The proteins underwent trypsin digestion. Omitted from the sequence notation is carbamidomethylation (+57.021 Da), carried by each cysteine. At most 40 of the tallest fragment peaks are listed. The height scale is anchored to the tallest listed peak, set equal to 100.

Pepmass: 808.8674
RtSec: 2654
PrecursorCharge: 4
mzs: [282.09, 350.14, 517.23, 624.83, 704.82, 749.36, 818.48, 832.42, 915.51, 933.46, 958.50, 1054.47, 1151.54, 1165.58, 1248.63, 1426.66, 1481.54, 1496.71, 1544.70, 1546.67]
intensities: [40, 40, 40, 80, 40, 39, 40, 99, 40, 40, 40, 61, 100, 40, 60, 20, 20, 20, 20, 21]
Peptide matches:
  TLTHEHLTMTFDSFYCPPPPCHEVTSK (about even)
Measured neutral mass: 3231.440 Da
Interpreted peaks: 1054.47: y9 | 1151.54: y10 | 1248.63: y11 | 704.82: y12++ | 832.42: b7 | 933.46: b8 | 1165.58: b10